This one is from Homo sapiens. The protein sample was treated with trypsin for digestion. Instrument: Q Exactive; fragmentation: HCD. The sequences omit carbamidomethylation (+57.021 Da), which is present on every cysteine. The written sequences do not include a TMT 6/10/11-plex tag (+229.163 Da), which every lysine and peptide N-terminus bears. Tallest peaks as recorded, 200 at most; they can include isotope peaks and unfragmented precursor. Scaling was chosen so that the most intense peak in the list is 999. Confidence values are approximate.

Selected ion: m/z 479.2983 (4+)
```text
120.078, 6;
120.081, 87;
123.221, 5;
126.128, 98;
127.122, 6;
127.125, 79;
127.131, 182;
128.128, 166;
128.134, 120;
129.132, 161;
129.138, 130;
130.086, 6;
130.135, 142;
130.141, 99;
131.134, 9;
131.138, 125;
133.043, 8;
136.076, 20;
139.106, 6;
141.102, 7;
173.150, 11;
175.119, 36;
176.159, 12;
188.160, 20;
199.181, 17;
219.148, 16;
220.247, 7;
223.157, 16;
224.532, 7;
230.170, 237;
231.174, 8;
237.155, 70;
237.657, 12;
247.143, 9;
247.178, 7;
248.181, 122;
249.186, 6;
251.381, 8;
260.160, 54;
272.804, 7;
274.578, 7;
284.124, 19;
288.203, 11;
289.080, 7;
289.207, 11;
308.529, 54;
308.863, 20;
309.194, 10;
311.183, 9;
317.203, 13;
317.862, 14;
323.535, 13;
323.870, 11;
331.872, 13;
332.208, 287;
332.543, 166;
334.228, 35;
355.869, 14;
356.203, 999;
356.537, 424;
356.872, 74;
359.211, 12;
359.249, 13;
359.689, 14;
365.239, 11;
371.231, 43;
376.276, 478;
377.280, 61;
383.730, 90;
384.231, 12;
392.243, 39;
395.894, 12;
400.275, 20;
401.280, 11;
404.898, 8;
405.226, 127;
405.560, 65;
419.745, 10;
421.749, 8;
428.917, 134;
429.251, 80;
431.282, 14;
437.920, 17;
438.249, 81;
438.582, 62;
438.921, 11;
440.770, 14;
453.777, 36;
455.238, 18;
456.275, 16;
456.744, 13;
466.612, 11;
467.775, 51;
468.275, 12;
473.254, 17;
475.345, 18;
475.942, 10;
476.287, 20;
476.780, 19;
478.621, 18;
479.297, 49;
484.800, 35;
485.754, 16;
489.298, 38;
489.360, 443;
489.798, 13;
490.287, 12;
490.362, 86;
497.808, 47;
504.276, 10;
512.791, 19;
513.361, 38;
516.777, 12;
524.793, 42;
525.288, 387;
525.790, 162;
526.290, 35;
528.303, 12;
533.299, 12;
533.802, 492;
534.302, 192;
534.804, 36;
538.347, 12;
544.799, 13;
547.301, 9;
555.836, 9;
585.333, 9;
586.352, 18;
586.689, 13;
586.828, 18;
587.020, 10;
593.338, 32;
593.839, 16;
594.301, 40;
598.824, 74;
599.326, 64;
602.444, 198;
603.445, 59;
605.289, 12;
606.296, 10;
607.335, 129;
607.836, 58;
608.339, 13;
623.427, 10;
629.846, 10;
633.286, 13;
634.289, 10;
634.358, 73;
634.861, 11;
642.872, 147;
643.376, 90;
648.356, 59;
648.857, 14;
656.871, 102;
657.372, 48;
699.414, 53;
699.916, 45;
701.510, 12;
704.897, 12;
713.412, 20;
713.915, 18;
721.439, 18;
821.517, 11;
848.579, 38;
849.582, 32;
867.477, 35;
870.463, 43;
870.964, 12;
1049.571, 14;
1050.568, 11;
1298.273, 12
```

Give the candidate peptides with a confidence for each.
SRPGRPADFVLLK (0.99)

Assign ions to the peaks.
376.276: y1 | 489.360: y2 | 602.444: y3 | 701.510: y4 | 848.579: y5 | 721.439: y11++ | 317.203: b1 | 237.155: b2++ | 392.243: b5++ | 440.770: b6++ | 476.287: b7++ | 317.862: b7+++ | 533.802: b8++ | 356.203: b8+++ | 607.335: b9++ | 405.226: b9+++ | 656.871: b10++ | 438.249: b10+++ | 713.412: b11++ | 475.942: b11+++ | 359.249: y1-NH3 | 456.275: b2-NH3 | 383.730: b5-NH3++ | 467.775: b7-NH3++ | 1049.571: b8-NH3 | 524.793: b8-H2O++ | 525.288: b8-NH3++ | 598.824: b9-NH3++ | 648.356: b10-NH3++ | 704.897: b11-NH3++ | 479.297: parent++++ | 219.148: FV-CO internal | 247.143: FV internal | 284.124: PAD internal | 311.183: RPG internal | 594.301: PGRPAD internal | 120.081: F immonium | 230.170: intact tag | 126.128: reporter | 127.122: reporter | 127.125: reporter | 127.131: reporter | 128.128: reporter | 128.134: reporter | 129.132: reporter | 129.138: reporter | 130.135: reporter | 130.141: reporter | 131.134: reporter | 131.138: reporter | 231.174: intact tag 13C | 237.657: b2++ 13C | 356.537: b8+++ 13C | 356.872: b8+++ 13C2 | 377.280: y1 13C | 384.231: b5-NH3++ 13C | 405.560: b9+++ 13C | 438.582: b10+++ 13C | 438.921: b10+++ 13C2 | 468.275: b7-NH3++ 13C | 490.362: y2 13C | 525.790: b8-NH3++ 13C | 526.290: b8-NH3++ 13C2 | 534.302: b8++ 13C | 534.804: b8++ 13C2 | 599.326: b9-NH3++ 13C | 603.445: y3 13C | 607.836: b9++ 13C | 608.339: b9++ 13C2 | 648.857: b10-NH3++ 13C | 657.372: b10++ 13C | 713.915: b11++ 13C | 849.582: y5 13C | 1050.568: b8-NH3 13C

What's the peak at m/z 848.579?
m/z: 848.579 | Ion: y5 | Description: the last 5 residues (FVLLK), charge 1+

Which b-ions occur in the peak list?
b1, b2, b5, b6, b7, b8, b9, b10 and b11.

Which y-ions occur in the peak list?
y1, y2, y3, y4, y5 and y11.